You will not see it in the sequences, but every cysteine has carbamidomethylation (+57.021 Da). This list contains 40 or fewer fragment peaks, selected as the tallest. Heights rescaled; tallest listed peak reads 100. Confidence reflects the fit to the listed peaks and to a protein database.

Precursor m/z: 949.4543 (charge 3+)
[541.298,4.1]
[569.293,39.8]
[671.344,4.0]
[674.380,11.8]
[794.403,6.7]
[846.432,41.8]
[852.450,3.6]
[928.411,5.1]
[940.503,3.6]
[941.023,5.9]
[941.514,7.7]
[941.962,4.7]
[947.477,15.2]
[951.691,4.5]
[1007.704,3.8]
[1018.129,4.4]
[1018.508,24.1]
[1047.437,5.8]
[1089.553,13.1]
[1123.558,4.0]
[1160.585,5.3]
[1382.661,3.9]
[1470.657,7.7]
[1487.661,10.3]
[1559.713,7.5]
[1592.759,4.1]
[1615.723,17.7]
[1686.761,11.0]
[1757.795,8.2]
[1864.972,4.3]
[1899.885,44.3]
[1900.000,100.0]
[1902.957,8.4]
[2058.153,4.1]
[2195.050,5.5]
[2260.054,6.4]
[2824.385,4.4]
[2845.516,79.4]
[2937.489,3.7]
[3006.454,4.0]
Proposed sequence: VGDSPIPGAGAYADDTAGAAAATGDGDTLLR
ID confidence: 0.90
Formula: C119H188N34O47
Theoretical neutral mass: 2845.3366 Da
Precursor mass error: +1.6 ppm
Matched intensity: 48%
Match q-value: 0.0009
From protein: N(4)-(beta-N-acetylglucosaminyl)-L-asparaginase (Aga, Q64191)
Position in protein: 235-265
Precursor neutral mass: 2845.341 Da
Assigned peaks: {"541.298": "a6", "569.293": "b6", "671.344": "y15-H2O²⁺", "674.380": "y6", "794.403": "b9", "846.432": "y8", "947.477": "y9", "1018.508": "y10", "1089.553": "y11", "1160.585": "y12", "1487.661": "b16", "1615.723": "b18", "1686.761": "b19", "1757.795": "b20", "1899.885": "b22", "2260.054": "y25-H2O"}

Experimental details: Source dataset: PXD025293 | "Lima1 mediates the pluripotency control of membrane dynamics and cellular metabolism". Taxon: Mus musculus. Sample details: treatment: proximity-dependent biotinylation of Lima1 interactors; extract: anti-biotin antibody enrichment of biotinylated peptides. The proteins had been digested by trypsin. The instrument used was timsTOF Pro. Note that fragments of known charge are reported as if singly charged.